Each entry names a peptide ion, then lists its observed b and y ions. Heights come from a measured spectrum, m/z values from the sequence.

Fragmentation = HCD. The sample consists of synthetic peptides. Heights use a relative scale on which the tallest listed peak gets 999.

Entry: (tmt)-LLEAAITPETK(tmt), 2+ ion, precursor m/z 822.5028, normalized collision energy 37
343.254 <599> "b1"
376.276 <240> "y1"
456.338 <330> "b2"
477.323 <320> "y2"
585.381 <579> "b3"
606.366 <50> "y3"
656.418 <500> "b4"
703.419 <999> "y4"
727.455 <719> "b5"
804.466 <440> "y5"
840.539 <370> "b6"
917.551 <170> "y6"
941.587 <260> "b7"
988.588 <150> "y7"
1059.625 <140> "y8"
1167.682 <30> "b9"
1188.667 <90> "y9"
1301.751 <80> "y10"

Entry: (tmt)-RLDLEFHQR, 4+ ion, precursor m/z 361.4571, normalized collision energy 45
175.119 <280> "y1"
193.639 <210> "b1++"
220.622 <70> "y3++"
250.181 <30> "b2++"
303.178 <260> "y2"
307.695 <999> "b3++"
364.237 <20> "b4++"
386.271 <60> "b1"
428.758 <20> "b5++"
440.236 <100> "y3"
499.355 <20> "b2"
587.305 <20> "y4"
614.382 <100> "b3"
727.466 <10> "b4"

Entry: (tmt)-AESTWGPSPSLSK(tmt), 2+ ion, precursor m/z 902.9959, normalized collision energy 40
301.207 <699> "b1"
376.276 <629> "y1"
430.250 <999> "b2"
463.308 <769> "y2"
517.282 <819> "b3"
576.392 <260> "y3"
618.330 <879> "b4"
663.424 <130> "y4"
688.375 <30> "y11++"
760.477 <739> "y5"
804.409 <240> "b5"
847.509 <130> "y6"
861.430 <330> "b6"
944.561 <230> "y7"
958.483 <20> "b7"
1001.583 <320> "y8"
1045.515 <90> "b8"
1187.662 <70> "y9"
1229.600 <30> "b10"
1288.710 <20> "y10"
1375.742 <20> "y11"

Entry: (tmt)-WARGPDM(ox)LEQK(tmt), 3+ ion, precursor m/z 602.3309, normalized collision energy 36
322.198 <90> "b3++"
350.708 <30> "b4++"
376.276 <170> "y1"
399.235 <10> "b5++"
416.250 <50> "b1"
456.748 <999> "b6++"
504.334 <250> "y2"
530.266 <20> "b7++"
633.377 <210> "y3"
643.388 <20> "b3"
651.329 <40> "b9++"
695.372 <20> "y10++"
715.358 <20> "b10++"
746.461 <100> "y4"
893.496 <70> "y5"
912.489 <70> "b6"

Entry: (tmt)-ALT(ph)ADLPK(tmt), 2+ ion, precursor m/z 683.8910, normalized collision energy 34
301.207 <470> "b1"
376.276 <400> "y1"
414.291 <370> "b2"
473.328 <999> "y2"
586.413 <969> "y3"
772.477 <460> "y5"
781.369 <190> "b5"
894.453 <100> "b6"
991.506 <50> "b7"

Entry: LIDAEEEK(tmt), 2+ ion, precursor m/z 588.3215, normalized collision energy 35
227.175 <330> "b2"
342.202 <490> "b3"
376.276 <739> "y1"
413.239 <80> "b4"
505.318 <739> "y2"
531.779 <30> "y7++"
542.282 <30> "b5"
634.361 <939> "y3"
763.404 <569> "y4"
834.441 <400> "y5"
949.468 <999> "y6"
1062.552 <30> "y7"

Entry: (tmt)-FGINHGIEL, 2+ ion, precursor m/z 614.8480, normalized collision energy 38
261.145 <20> "y2"
399.727 <460> "b5++"
428.237 <999> "b6++"
434.260 <70> "b2"
484.779 <80> "b7++"
547.344 <110> "b3"
549.301 <90> "b8++"
568.309 <20> "y5"
661.387 <569> "b4"
798.446 <40> "b5"
855.467 <40> "b6"

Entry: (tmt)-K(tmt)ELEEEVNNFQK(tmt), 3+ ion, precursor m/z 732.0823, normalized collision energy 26
326.205 <40> "y3++"
358.739 <150> "b2++"
376.276 <370> "y1"
415.281 <100> "b3++"
440.248 <100> "y5++"
479.802 <290> "b4++"
504.334 <749> "y2"
544.324 <290> "b5++"
608.845 <799> "b6++"
651.403 <430> "y3"
658.379 <999> "b7++"
715.401 <769> "b8++"
765.446 <350> "y4"
772.422 <729> "b9++"
845.956 <609> "b10++"
879.489 <629> "y5"
909.986 <300> "b11++"
958.597 <60> "b4"
978.557 <170> "y6"
1087.640 <70> "b5"
1107.600 <80> "y7"
1216.682 <130> "b6"
1236.642 <90> "y8"
1315.751 <160> "b7"
1365.685 <40> "y9"
1429.794 <80> "b8"
1478.769 <60> "y10"

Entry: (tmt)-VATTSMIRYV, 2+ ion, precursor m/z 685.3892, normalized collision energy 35
118.086 <20> "y1"
281.150 <220> "y2"
329.239 <729> "b1"
400.276 <330> "b2"
437.251 <90> "y3"
501.323 <190> "b3"
545.318 <999> "b8++"
550.335 <40> "y4"
602.371 <150> "b4"
626.850 <160> "b9++"
681.375 <50> "y5"
689.403 <539> "b5"
768.407 <100> "y6"
820.444 <689> "b6"
869.455 <120> "y7"
933.528 <220> "b7"
970.503 <280> "y8"
1041.540 <789> "y9"

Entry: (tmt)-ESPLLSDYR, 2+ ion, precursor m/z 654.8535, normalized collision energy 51
175.119 <919> "y1"
338.182 <999> "y2"
359.213 <460> "b1"
446.245 <549> "b2"
540.241 <10> "y4"
543.298 <80> "b3"
653.325 <10> "y5"
656.382 <190> "b4"
769.466 <20> "b5"
863.462 <10> "y7"

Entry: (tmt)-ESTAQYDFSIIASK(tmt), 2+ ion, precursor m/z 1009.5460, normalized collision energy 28
359.213 <490> "b1"
376.276 <450> "y1"
446.245 <180> "b2"
463.308 <609> "y2"
534.345 <789> "y3"
547.292 <310> "b3"
618.330 <390> "b4"
647.429 <539> "y4"
746.388 <529> "b5"
760.513 <200> "y5"
847.545 <260> "y6"
909.452 <350> "b6"
994.613 <809> "y7"
1024.479 <999> "b7"
1109.640 <310> "y8"
1171.547 <210> "b8"
1258.579 <180> "b9"
1272.704 <290> "y9"
1371.663 <210> "b10"
1400.762 <180> "y10"
1471.799 <140> "y11"
1484.747 <230> "b11"
1555.784 <170> "b12"
1572.847 <60> "y12"
1642.816 <50> "b13"
1659.879 <140> "y13"

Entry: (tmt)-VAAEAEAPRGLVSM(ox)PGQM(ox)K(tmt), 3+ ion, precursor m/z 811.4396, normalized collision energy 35
329.239 <999> "b1"
376.276 <416> "y1"
400.276 <583> "b2"
403.226 <250> "y5++"
471.313 <333> "b3"
562.817 <250> "b9++"
600.355 <666> "b4"
647.869 <83> "b11++"
671.393 <333> "b5"
697.404 <166> "b12++"
740.920 <250> "b13++"
800.435 <916> "b6"
814.437 <166> "b14++"
816.942 <166> "y13++"
871.472 <833> "b7"
955.504 <83> "b17++"
1052.540 <83> "y18++"
1138.580 <166> "y8"

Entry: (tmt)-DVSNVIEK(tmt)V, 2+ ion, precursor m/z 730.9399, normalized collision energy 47
345.197 <999> "b1"
444.266 <220> "b2"
475.344 <150> "y2"
531.298 <210> "b3"
604.387 <90> "y3"
645.341 <519> "b4"
717.471 <60> "y4"
744.409 <180> "b5"
816.539 <10> "y5"
857.493 <50> "b6"
986.536 <20> "b7"

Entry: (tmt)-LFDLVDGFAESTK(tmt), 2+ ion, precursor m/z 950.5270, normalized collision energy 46
343.254 <370> "b1"
376.276 <180> "y1"
477.323 <80> "y2"
490.323 <130> "b2"
564.355 <110> "y3"
605.350 <999> "b3"
693.398 <40> "y4"
718.434 <140> "b4"
764.435 <40> "y5"
817.502 <50> "b5"
911.504 <20> "y6"
932.529 <30> "b6"
968.525 <70> "y7"
989.551 <30> "b7"
1083.552 <30> "y8"